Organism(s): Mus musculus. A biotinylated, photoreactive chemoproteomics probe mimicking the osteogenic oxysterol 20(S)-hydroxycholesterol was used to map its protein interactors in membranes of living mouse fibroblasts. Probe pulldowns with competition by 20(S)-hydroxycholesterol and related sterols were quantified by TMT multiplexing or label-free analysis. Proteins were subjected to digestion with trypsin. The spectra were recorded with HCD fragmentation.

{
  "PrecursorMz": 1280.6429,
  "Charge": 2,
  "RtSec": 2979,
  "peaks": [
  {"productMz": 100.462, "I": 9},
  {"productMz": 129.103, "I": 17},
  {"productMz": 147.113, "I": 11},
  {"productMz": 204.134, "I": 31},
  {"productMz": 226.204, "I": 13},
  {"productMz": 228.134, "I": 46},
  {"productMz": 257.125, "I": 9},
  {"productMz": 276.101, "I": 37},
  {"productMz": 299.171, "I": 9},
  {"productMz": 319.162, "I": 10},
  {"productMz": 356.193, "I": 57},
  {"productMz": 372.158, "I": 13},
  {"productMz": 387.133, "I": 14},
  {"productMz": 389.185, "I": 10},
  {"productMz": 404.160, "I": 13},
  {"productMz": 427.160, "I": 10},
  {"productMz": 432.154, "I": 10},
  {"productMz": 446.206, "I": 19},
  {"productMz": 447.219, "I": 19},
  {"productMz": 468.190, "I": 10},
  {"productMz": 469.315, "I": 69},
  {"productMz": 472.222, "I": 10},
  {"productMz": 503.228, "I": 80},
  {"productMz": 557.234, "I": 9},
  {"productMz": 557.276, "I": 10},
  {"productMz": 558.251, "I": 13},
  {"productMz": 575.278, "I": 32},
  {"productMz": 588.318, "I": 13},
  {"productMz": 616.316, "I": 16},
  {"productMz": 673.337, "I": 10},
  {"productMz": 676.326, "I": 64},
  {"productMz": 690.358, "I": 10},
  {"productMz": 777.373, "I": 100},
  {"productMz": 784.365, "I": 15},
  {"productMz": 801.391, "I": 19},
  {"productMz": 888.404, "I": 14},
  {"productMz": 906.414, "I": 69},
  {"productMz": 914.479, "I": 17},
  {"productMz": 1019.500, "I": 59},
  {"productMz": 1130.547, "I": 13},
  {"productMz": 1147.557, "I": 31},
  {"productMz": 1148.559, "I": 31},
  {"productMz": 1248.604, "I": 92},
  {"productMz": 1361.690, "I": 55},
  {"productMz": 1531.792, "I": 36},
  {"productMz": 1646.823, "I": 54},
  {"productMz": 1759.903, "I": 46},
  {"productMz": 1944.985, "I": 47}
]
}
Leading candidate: VQQM(ox)IGQIDGLITQLETTQQDGK
Posterior probability: 90%
Calculated monoisotopic mass: 2559.2850 Da
Bond coverage: 20 of 22
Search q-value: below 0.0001
From protein: Mitochondrial proton/calcium exchanger protein (Letm1, Q9Z2I0)
Residues: 611-633
Order not fixed by the main ion series: V1-Q2, G10-L11
Assignments: 129.103 y1-H2O | 147.113 y1 | 204.134 y2 | 228.134 b2 | 257.125 internal QQ | 276.101 internal QM(ox) | 299.171 internal IGQ | 319.162 y3 | 356.193 b3 | 389.185 internal QM(ox)I | 404.160 internal QQM(ox) | 446.206 internal QM(ox)IG | 447.219 y4 | 503.228 b4 | 558.251 y5-NH3 | 575.278 y5 | 588.318 a5 | 616.316 b5 | 673.337 b6 | 676.326 y6 | 777.373 y7 | 784.365 b7-NH3 | 801.391 b7 | 888.404 y8-H2O | 906.414 y8 | 914.479 b8 | 1019.500 y9 | 1147.557 y10 | 1148.559 y10+i | 1248.604 y11 | 1361.690 y12 | 1531.792 y14 | 1646.823 y15 | 1759.903 y16 | 1944.985 y18